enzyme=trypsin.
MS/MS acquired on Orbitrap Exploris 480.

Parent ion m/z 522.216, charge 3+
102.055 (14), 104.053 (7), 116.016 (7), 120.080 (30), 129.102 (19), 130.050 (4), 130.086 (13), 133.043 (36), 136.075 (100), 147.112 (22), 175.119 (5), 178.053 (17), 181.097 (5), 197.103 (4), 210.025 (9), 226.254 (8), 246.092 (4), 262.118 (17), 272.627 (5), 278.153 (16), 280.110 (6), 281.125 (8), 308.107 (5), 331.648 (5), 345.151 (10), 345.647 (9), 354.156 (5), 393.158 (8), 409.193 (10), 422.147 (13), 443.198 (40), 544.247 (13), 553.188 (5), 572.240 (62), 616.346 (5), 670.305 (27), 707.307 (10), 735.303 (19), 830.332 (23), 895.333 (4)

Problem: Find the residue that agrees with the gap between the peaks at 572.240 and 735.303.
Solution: A gap of 163.063 fits tyrosine (Y), residue mass 163.063.

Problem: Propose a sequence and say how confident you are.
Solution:
1. GRNDEYC[+57.0215]FNMMK [99%]

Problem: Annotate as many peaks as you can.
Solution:
* 102.06 = imm E
* 104.05 = imm M
* 120.08 = imm F
* 129.10 = y1-H2O
* 130.09 = y1-NH3
* 133.04 = imm C(cam)
* 136.08 = imm Y
* 147.11 = y1
* 197.10 = b2-NH3
* 246.09 = internal NM
* 262.12 = y4++
* 278.15 = y2
* 280.11 = internal C[+57.0215]F-CO
* 308.11 = internal C[+57.0215]F
* 393.16 = internal FNM
* 409.19 = y3
* 422.15 = internal C[+57.0215]FN
* 443.20 = b4
* 544.25 = a5
* 553.19 = internal C[+57.0215]FNM
* 572.24 = b5
* 670.31 = y5
* 707.31 = a6
* 735.30 = b6
* 830.33 = y6
* 895.33 = b7

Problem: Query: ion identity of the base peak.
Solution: The peak at m/z 136.075 belongs to imm Y, i.e. the immonium ion of tyrosine.